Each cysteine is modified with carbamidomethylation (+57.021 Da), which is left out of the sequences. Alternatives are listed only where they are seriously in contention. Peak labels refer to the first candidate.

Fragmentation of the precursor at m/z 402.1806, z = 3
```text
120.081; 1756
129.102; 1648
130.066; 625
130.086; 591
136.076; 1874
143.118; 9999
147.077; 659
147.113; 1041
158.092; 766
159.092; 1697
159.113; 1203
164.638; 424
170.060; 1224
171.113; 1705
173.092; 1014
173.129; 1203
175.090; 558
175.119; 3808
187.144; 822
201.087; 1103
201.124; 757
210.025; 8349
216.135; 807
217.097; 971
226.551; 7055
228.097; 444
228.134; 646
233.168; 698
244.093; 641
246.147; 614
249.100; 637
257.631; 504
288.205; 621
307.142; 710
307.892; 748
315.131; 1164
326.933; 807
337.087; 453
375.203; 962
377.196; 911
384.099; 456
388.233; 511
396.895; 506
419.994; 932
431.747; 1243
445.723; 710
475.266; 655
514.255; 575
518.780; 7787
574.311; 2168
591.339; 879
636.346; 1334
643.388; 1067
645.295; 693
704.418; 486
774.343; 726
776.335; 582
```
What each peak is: 175.119 -> y(1) +R, 377.196 -> y(3) +AM, 514.255 -> y(4) +H, 257.631 -> y(4)^2, 645.295 -> y(5) +M, 774.343 -> y(6) +E, 158.092 -> y(1)-NH3, 175.090 -> a(2)
Possible sequences:
1. MAEVEMHAMR - 90%
Modifications: none; Chemical formula: C48H81N15O15S3; Theoretical neutral mass: 1203.5199 Da; Matched intensity: 10%

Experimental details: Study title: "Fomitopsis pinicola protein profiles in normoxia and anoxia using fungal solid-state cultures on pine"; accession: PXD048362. The analysed material came from Fomitopsis pinicola. Enzymatic digestion was performed using trypsin. Instrument | Orbitrap Exploris 480.